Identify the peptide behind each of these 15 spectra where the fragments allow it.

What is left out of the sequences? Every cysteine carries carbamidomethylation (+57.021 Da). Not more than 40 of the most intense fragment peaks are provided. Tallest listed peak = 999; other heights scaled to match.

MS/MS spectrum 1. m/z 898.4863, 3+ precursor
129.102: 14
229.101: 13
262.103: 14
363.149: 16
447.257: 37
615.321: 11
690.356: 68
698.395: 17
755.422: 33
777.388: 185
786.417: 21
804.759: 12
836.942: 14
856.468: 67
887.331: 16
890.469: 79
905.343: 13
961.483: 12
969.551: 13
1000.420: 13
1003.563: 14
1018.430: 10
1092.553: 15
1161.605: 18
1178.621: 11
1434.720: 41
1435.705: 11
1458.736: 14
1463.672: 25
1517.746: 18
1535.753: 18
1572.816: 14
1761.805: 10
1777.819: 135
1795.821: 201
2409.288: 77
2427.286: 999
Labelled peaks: nothing assigned
Best match: unidentified
Neutral mass: 2692.437 Da

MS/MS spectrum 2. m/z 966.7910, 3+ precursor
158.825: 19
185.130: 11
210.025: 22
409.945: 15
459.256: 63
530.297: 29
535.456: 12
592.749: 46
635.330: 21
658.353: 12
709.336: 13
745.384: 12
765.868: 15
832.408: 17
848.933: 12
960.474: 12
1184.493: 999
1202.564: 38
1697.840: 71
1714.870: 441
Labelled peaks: nothing assigned
Best match: unidentified
Neutral mass: 2897.351 Da

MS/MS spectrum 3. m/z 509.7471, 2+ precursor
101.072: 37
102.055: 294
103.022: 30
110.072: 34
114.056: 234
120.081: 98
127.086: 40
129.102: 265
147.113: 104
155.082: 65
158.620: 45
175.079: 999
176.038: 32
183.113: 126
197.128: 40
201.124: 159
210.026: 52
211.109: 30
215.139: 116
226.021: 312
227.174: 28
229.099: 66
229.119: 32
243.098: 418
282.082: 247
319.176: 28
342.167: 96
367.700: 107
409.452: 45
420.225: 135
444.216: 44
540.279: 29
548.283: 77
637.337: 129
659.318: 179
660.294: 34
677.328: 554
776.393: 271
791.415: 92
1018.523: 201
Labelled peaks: nothing assigned
Best match: none found
Neutral mass: 1017.480 Da

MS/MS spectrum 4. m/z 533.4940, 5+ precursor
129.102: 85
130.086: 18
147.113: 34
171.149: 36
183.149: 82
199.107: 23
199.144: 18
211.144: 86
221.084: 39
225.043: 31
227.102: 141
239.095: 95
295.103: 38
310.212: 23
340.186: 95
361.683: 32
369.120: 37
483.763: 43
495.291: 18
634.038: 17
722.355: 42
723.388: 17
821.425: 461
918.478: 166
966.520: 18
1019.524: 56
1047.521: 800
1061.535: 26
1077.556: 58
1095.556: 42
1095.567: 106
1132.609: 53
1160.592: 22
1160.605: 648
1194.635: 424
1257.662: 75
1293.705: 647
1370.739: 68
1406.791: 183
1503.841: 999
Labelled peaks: nothing assigned
Best match: unassigned
Neutral mass: 2662.434 Da

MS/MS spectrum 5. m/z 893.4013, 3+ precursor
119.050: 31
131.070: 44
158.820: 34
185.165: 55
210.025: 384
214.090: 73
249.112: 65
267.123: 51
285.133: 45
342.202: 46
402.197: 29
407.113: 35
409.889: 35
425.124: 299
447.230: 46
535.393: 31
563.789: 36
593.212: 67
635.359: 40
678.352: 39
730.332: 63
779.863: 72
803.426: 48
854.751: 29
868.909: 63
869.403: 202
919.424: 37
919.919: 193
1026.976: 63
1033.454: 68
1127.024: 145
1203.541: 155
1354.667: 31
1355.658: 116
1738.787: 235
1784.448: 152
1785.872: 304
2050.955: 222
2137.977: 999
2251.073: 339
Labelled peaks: nothing assigned
Best match: unidentified
Neutral mass: 2677.182 Da

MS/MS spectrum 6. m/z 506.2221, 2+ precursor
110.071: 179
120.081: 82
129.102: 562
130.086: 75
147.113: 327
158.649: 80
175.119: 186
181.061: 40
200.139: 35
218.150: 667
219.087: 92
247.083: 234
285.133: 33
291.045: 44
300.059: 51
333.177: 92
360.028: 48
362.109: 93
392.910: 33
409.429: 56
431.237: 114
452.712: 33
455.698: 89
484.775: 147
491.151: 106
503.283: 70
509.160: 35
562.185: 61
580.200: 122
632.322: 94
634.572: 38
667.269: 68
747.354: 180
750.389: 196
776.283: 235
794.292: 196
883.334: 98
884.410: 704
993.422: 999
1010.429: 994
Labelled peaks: nothing assigned
Best match: unknown
Neutral mass: 1010.430 Da

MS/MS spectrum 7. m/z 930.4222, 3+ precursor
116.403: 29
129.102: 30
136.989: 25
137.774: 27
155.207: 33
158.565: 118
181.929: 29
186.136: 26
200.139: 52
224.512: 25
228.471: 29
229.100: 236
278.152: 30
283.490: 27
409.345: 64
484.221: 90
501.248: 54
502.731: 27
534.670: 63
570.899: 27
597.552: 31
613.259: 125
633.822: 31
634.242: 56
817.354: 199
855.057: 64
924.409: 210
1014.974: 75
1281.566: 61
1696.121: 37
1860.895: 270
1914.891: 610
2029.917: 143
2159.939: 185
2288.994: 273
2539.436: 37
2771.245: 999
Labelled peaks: nothing assigned
Best match: no confident match
Neutral mass: 2788.245 Da

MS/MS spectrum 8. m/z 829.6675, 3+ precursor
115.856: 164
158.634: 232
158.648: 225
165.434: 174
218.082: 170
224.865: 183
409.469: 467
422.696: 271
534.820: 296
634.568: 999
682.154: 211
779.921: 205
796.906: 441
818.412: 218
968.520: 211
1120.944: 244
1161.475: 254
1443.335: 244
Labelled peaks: nothing assigned
Best match: unassigned
Neutral mass: 2485.981 Da

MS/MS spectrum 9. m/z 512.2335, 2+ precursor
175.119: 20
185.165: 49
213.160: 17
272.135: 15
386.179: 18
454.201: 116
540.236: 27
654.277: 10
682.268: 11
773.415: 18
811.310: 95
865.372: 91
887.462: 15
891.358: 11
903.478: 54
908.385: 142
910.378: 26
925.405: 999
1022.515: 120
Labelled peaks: nothing assigned
Best match: unknown
Neutral mass: 1022.452 Da

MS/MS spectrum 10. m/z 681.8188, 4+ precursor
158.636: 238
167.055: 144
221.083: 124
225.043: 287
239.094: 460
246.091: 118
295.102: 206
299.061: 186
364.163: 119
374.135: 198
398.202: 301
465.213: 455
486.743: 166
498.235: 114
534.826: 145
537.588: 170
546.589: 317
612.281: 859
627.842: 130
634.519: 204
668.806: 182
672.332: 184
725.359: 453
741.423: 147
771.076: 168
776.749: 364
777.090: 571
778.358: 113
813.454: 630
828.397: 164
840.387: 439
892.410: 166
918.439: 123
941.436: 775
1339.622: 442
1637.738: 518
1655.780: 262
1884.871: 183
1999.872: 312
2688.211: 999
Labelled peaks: nothing assigned
Best match: unidentified
Neutral mass: 2723.246 Da

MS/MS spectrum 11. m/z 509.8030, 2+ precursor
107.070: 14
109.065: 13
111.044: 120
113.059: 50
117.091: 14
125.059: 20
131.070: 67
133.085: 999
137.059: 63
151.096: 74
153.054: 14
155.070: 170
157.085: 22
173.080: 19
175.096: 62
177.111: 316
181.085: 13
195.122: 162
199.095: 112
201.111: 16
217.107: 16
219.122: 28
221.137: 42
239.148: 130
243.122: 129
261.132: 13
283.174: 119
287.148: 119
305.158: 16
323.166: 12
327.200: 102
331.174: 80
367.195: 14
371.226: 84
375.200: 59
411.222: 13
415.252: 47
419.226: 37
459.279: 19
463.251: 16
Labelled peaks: nothing assigned
Best match: unassigned
Neutral mass: 1017.591 Da

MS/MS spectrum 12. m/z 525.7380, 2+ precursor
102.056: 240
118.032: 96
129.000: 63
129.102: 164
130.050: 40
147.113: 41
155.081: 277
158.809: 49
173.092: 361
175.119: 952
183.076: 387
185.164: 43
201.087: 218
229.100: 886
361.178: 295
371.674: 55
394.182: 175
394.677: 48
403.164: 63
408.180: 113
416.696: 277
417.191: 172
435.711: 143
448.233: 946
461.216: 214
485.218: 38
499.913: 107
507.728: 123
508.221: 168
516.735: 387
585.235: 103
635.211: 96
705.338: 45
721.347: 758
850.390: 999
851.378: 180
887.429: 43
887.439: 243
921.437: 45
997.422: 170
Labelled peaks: nothing assigned
Best match: unidentified
Neutral mass: 1049.461 Da

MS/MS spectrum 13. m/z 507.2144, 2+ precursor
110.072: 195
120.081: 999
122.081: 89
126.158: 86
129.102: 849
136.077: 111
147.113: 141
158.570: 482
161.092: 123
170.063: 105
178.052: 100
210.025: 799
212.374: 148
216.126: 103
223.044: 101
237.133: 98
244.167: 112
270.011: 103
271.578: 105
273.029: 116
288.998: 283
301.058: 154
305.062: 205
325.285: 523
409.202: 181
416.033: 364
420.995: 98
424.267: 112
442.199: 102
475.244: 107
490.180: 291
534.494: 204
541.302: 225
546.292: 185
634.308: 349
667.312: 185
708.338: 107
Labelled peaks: nothing assigned
Best match: not identified
Neutral mass: 1012.414 Da

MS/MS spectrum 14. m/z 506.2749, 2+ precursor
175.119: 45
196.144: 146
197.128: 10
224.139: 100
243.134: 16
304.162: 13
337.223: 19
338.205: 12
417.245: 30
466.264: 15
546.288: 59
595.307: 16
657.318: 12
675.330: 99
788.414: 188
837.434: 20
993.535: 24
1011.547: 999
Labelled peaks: nothing assigned
Best match: no confident match
Neutral mass: 1010.535 Da

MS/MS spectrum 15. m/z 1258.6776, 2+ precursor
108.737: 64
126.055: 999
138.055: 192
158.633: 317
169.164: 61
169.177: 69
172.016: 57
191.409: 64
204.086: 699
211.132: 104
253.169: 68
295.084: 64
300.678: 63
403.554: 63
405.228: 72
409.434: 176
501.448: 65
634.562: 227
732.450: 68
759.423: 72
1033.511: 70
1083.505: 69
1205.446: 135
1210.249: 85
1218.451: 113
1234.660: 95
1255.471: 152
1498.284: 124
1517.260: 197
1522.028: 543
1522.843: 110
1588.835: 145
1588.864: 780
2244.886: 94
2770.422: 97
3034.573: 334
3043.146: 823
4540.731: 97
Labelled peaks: nothing assigned
Best match: unassigned
Neutral mass: 2515.341 Da

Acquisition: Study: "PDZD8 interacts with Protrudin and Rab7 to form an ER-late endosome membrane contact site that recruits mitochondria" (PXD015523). The origin of the sample is Homo sapiens. Digestion was done with trypsin. The mass spectrometer was Q Exactive Plus. These are deconvoluted peaks, so an ion of higher charge, the precursor included, can appear at its 1+ m/z.